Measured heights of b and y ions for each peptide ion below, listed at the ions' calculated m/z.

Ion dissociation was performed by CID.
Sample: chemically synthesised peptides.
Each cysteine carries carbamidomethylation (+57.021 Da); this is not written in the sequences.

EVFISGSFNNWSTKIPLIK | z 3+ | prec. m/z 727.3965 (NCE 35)
229.118  1 [b2] / 260.197  1 [y2] / 356.260  1 [y6++] / 373.281  1 [y3] / 376.187  4 [b3] / 450.300  2 [y8++] / 470.334  2 [y4] / 489.271  3 [b4] /
576.303  3 [b5] / 583.418  2 [y5] / 600.361  9 [y10++] / 633.324  2 [b6] / 657.382  5 [y11++] / 711.513  3 [y6] / 720.356  1 [b7] / 774.433  10 [y13++] /
799.386  1 [b14++] / 802.943  49 [y14++] / 812.560  1 [y7] / 846.459  100 [y15++] / 855.928  2 [b15++] / 867.425  1 [b8] / 899.592  1 [y8] / 903.001  9 [y16++] /
904.454  3 [b16++] / 981.468  8 [b9] / 1085.672  1 [y9] / 1095.510  1 [b10] / 1199.715  1 [y10] / 1281.590  1 [b11] / 1547.858  1 [y13]

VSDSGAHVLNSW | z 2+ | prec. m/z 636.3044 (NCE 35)
187.108  3 [b2] / 205.097  24 [y1] / 292.129  53 [y2] / 302.135  5 [b3] / 377.180  1 [b8++] / 378.195  1 [y6++] / 389.167  23 [b4] / 406.172  23 [y3] /
433.722  1 [b9++] / 442.225  1 [y8++] / 446.188  2 [b5] / 490.743  3 [b10++] / 517.225  6 [b6] / 519.256  10 [y4] / 534.259  27 [b11++] / 543.254  6 [y10++] /
586.770  16 [y11++] / 618.325  24 [y5] / 654.284  13 [b7] / 753.353  27 [b8] / 755.383  13 [y6] / 826.421  4 [y7] / 866.437  100 [b9] / 883.442  15 [y8] /
970.474  14 [y9] / 980.480  87 [b10] / 1067.512  67 [b11] / 1085.501  21 [y10] / 1172.533  6 [y11]

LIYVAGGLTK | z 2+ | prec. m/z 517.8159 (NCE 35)
147.113  1 [y1] / 227.175  26 [b2] / 248.160  1 [y2] / 361.245  1 [y3] / 390.239  11 [b3] / 404.732  11 [y8++] / 418.266  3 [y4] / 461.274  5 [y9++] /
475.287  20 [y5] / 489.307  11 [b4] / 546.325  20 [y6] / 560.344  12 [b5] / 617.366  2 [b6] / 645.393  15 [y7] / 674.387  1 [b7] / 787.471  2 [b8] /
808.456  100 [y8] / 888.519  2 [b9] / 921.540  1 [y9]

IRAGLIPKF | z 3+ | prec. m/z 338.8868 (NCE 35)
166.086  1 [y1] / 171.118  1 [b3++] / 196.121  14 [y3++] / 199.629  1 [b4++] / 252.663  4 [y4++] / 256.171  4 [b5++] / 270.192  1 [b2] / 294.181  1 [y2] /
309.205  1 [y5++] / 312.713  63 [b6++] / 361.240  1 [b7++] / 373.234  1 [y7++] / 391.234  100 [y3] / 398.251  1 [b4] / 451.285  1 [y8++] / 504.318  3 [y4] /
511.335  35 [b5] / 624.419  5 [b6] / 849.567  1 [b8]

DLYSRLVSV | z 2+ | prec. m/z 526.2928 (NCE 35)
205.118  48 [y2] / 229.118  8 [b2] / 287.190  1 [y5++] / 304.187  5 [y3] / 318.161  1 [b5++] / 374.703  1 [b6++] / 392.182  5 [b3] / 412.237  15 [y7++] /
417.271  2 [y4] / 424.237  6 [b7++] / 467.753  23 [b8++] / 479.214  1 [b4] / 573.372  2 [y5] / 635.315  4 [b5] / 660.404  14 [y6] / 748.399  13 [b6] /
823.467  23 [y7] / 847.467  100 [b7] / 934.499  9 [b8] / 936.551  1 [y8]

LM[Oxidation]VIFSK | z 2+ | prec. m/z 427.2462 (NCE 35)
147.113  2 [y1] / 234.145  5 [y2] / 261.127  27 [b2] / 297.186  1 [y5++] / 360.195  14 [b3] / 370.704  4 [y6++] / 381.213  14 [y3] / 473.279  4 [b4] /
494.297  21 [y4] / 593.366  100 [y5] / 620.348  3 [b5] / 707.380  2 [b6] / 740.401  12 [y6]

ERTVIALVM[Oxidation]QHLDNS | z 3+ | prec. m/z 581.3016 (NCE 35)
220.093  6 [y2] / 286.151  1 [b2] / 293.135  1 [y5++] / 300.179  3 [b5++] / 335.120  5 [y3] / 335.698  5 [b6++] / 357.164  2 [y6++] / 387.199  2 [b3] /
392.240  13 [b7++] / 441.774  23 [b8++] / 448.204  24 [y4] / 480.216  10 [y8++] / 486.267  6 [b4] / 515.292  30 [b9++] / 572.277  100 [y10++] / 585.263  1 [y5] /
599.351  5 [b5] / 647.850  25 [b11++] / 670.388  12 [b6] / 678.353  3 [y12++] / 704.392  26 [b12++] / 713.321  7 [y6] / 761.906  89 [b13++] / 783.472  15 [b7] /
818.927  36 [b14++] / 860.357  24 [y7] / 882.541  3 [b8] / 959.425  6 [y8] / 1029.576  1 [b9] / 1072.509  1 [y9] / 1143.546  1 [y10]

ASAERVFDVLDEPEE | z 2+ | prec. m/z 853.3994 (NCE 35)
277.103  1 [y2] / 359.156  1 [b4] / 374.156  62 [y3] / 381.201  1 [b7++] / 438.714  1 [b8++] / 488.248  1 [b9++] / 503.198  8 [y4] / 515.257  3 [b5] /
544.790  1 [b10++] / 602.304  1 [b11++] / 614.326  6 [b6] / 618.225  9 [y5] / 666.825  2 [b12++] / 674.325  1 [y11++] / 715.352  3 [b13++] / 731.309  39 [y6] /
738.846  1 [y12++] / 761.394  18 [b7] / 774.365  2 [y13++] / 779.873  10 [b14++] / 817.881  1 [y14++] / 830.378  8 [y7] / 876.421  14 [b8] / 945.405  10 [y8] /
975.489  63 [b9] / 1088.573  47 [b10] / 1092.473  5 [y9] / 1191.542  1 [y10] / 1203.600  28 [b11] / 1332.643  100 [b12] / 1347.643  1 [y11] / 1429.696  1 [b13] /
1476.685  1 [y12] / 1547.722  1 [y13] / 1558.738  1 [b14] / 1634.754  1 [y14]